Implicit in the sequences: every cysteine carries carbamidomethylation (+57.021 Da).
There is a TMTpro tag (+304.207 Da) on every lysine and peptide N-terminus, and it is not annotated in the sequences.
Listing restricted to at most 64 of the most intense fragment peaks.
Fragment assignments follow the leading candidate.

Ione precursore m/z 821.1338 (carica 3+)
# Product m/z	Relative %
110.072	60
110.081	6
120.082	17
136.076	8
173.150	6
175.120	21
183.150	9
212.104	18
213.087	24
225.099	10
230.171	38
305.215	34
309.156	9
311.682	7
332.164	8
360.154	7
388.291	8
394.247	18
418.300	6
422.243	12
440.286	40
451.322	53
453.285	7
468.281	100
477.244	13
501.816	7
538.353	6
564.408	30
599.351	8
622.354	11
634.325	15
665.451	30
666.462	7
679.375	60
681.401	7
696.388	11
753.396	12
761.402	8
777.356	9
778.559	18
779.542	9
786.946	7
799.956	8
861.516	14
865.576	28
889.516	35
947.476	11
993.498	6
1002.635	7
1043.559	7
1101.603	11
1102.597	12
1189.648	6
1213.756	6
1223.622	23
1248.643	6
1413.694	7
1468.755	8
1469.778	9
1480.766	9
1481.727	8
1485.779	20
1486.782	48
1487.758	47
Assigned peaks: Imm-H (110.07) | Imm-F (120.08) | Imm-Y (136.08) | int PN (212.10) | int PD (213.09) | int HS (225.10) | tag ion (305.22) | int PGGP (309.16) | int PGGPL (422.24) | a1 (440.29) | y1 (451.32) | b1 (468.28) | y6^2 (501.82) | y2 (564.41) | b3 (622.35) | y3 (665.45) | b4 (679.38) | y11^2 (786.95) | a6 (861.52) | y5 (865.58) | b6 (889.52) | y6 (1002.64) | b8 (1101.60) | b8 isotope (1102.60)
Peptide: YPGGPLPDFPNHSLTLK
Confidence: confident, 99%
Mods: only the fixed ones
Chemical formula: C103[13C]14H179N23[15N]4O30
Calculated monoisotopic mass: 2460.3662 Da
Mass error: +5.4 ppm
Matched intensity: 56%
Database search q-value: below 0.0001
Taxon: Mus musculus
Order not fixed by the main ion series: P2-G3, P5-L6, P7-D8, F9-N11, S13-L14

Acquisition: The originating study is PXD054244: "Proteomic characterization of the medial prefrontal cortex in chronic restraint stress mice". The specimen is from Mus musculus. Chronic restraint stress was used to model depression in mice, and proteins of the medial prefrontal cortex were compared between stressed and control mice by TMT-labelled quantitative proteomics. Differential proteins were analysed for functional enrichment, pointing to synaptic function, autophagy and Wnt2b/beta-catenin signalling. Sample details: material: medial prefrontal cortex. The peptides result from digestion with trypsin. The instrument in this experiment was Orbitrap Fusion Lumos.